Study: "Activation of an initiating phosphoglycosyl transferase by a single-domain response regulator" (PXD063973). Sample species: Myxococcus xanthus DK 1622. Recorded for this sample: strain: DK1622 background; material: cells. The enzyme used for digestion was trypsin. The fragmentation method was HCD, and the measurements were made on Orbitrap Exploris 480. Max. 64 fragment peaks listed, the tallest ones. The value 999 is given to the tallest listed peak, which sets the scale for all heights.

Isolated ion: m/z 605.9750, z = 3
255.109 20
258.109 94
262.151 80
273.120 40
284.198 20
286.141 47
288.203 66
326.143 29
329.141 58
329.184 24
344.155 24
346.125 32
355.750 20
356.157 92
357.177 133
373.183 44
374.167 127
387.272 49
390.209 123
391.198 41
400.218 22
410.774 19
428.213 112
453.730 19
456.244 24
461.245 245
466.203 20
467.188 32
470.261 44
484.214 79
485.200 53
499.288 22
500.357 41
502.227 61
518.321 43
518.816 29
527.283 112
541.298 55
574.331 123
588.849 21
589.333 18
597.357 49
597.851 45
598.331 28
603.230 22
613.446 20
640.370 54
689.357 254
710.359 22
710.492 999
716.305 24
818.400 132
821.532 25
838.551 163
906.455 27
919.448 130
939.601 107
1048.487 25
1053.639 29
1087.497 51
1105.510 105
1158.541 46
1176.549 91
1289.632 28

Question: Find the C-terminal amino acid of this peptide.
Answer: It is arginine (R).

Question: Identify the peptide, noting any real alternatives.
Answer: AVADAVIAGETEDLAQSR
Confidence in the match: 99%

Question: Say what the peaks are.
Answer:
y2 262.151
y3 390.209
y4 461.245
y5 574.331
y6 689.357
y7 818.400
y8 919.448
y9 1048.487
y10 1105.510
y11 1176.549
y12 1289.632
b4 357.177
b5 428.213
b6 527.283
b7 640.370
y3-NH3 373.183
y10-H2O 1087.497
y11-H2O 1158.541
a4 329.184
a5 400.218
a6 499.288
internal ADA 258.109
internal AVI 284.198
internal VAD 286.141
internal TED 346.125
Likely also present: ASNTQPILVLR, charge 2, m/z 606.36; its peaks: b3 273.120, y2 288.203, b4 374.167, y3 387.272, y4 500.357, b5 502.227, y6 710.492, y7 838.551, y8 939.601, y9 1053.639